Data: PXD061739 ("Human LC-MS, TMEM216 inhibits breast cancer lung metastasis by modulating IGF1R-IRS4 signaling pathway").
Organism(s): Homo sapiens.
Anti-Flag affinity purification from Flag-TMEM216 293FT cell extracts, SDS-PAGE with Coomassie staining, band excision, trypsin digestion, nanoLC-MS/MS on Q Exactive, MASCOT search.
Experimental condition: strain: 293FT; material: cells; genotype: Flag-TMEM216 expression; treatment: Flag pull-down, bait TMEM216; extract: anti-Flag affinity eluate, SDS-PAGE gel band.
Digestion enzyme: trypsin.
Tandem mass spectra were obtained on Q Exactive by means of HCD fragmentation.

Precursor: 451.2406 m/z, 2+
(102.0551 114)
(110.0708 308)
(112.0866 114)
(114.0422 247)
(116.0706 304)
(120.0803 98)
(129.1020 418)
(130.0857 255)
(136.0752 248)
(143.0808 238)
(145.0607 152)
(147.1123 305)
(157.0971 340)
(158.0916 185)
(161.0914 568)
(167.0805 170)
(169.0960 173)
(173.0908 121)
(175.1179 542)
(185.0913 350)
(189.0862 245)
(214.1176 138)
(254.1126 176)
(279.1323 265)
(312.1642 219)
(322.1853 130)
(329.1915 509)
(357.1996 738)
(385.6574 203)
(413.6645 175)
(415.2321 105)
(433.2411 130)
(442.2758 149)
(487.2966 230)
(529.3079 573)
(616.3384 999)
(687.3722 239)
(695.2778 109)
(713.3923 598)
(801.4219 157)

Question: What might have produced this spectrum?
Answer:
1. TSPSSLPGR: confident, 99%

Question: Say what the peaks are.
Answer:
ion	m/z
y1	175.1179
y3	329.1915
y4	442.2758
y5	529.3079
y6	616.3384
y7	713.3923
y7^2+	357.1996
b2	189.0862
y1-NH3	158.0916
y3-NH3	312.1642
a2	161.0914
internal-SP-CO	157.0971
internal-SP-H2O	167.0805
internal-SP	185.0913
Imm-R-NH3	112.0866

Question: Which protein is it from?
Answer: Transmembrane protein 201 (TMEM201, Q5SNT2), residues 440 to 448.